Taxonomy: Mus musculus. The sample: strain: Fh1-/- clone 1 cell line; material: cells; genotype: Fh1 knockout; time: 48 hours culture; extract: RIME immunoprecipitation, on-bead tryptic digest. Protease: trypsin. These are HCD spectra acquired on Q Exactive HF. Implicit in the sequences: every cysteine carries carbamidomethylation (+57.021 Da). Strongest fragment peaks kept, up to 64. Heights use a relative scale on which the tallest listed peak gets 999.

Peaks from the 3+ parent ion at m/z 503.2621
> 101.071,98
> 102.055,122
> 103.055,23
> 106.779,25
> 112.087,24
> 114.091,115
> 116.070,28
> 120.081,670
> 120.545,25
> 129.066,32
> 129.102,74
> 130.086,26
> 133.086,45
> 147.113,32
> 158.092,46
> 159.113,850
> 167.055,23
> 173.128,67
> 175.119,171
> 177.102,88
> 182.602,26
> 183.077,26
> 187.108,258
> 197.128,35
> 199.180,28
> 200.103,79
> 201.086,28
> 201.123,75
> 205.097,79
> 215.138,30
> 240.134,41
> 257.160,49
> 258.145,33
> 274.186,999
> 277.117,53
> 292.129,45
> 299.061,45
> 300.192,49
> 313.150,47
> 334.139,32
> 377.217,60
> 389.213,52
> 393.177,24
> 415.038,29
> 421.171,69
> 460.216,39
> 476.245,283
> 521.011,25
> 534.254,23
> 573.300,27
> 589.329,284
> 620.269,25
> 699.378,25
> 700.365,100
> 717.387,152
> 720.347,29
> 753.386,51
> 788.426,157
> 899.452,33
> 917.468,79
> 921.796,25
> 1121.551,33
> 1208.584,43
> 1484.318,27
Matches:
* SVISGFEAQLSDVR - 0.99
PTMs: none
Calculated mass: 1506.7678 Da
Mass error: -2.2 ppm
Share of listed intensity explained: 84%
Bond coverage: 11 of 13
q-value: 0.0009
Observed mass: 1506.764 Da
Termini: one end was not made by the enzyme
Fragment matches:
  175.12 y1
  274.19 y2
  389.21 y3
  476.25 y4
  589.33 y5
  717.39 y6
  788.43 y7
  917.47 y8
  1121.55 y10
  1208.58 y11
  187.11 b2
  300.19 b3
  720.35 b7
  158.09 y1-NH3
  257.16 y2-NH3
  699.38 y6-H2O
  700.37 y6-NH3
  899.45 y8-H2O
  573.30 b6-H2O
  159.11 a2
  173.13 internal-IS-CO
  177.10 internal-GF-CO
  183.08 internal-EA-H2O
  200.10 internal-AQ
  201.09 internal-EA
  201.12 internal-IS
  205.10 internal-GF
  240.13 internal-ISG-H2O
  258.15 internal-ISG
  277.12 internal-FE
  292.13 internal-SGF
  334.14 internal-GFE
  421.17 internal-SGFE
  101.07 immonium Q
  102.06 immonium E
  112.09 immonium R-NH3
  120.08 immonium F